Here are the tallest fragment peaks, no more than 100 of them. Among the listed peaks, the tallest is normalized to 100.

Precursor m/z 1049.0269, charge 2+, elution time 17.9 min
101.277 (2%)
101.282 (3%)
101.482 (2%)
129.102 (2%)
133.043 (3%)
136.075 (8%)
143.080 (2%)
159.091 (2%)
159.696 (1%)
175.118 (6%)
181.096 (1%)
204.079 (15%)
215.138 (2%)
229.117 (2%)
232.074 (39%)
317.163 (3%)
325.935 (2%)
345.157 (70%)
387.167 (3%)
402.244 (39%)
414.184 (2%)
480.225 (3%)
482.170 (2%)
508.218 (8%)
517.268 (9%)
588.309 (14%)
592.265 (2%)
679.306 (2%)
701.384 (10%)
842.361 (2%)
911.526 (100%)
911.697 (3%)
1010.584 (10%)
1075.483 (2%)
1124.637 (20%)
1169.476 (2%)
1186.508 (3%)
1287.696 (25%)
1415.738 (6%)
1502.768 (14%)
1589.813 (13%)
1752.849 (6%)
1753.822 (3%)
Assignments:
- 175.118: y(1) +R
- 402.244: y(4) +GGI
- 517.268: y(5) +D
- 588.309: y(6) +A
- 701.384: y(7) +I
- 911.526: y(9) +PI
- 1010.584: y(10) +V
- 1124.637: y(11) +N
- 1287.696: y(12) +Y
- 1415.738: y(13) +Q
- 1502.768: y(14) +S
- 1589.813: y(15) +S
- 1752.849: y(16) +Y
- 232.074: b(2) +C[+57.0215]A
- 345.157: b(3) +L
- 508.218: b(4) +Y
- 1186.508: b(10)
- 1169.476: b(10)-17
- 133.043: a(1)
- 204.079: a(2)
- 317.163: a(3)
- 480.225: a(4)
- 136.075: Y immonium
Candidate sequences:
1. C[+57.0215]ALYSSQYNVPIIADGGIR (99%)
Formula: C92H145N25O29S
Calculated monoisotopic mass: 2096.0361 Da
Bond coverage: 14 of 18
From protein: Inosine-5'-monophosphate dehydrogenase (impdh, Q54QQ0)
Position in protein: 353-371
Neutral mass: 2096.039 Da
Order not shown by the fragments: C1-A2, P11-I12, G16-I18

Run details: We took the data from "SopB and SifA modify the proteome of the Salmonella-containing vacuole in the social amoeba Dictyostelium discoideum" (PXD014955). Species in the dataset: Dictyostelium discoideum and Salmonella enterica subsp. enterica serovar Typhimurium str. 14028S. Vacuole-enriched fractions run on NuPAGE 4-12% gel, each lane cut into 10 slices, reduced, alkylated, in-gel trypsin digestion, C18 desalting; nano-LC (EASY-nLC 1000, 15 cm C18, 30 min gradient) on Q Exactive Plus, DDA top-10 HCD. Sample conditions: fraction: gel slice 5. Cleaved with trypsin. Fragmentation | HCD.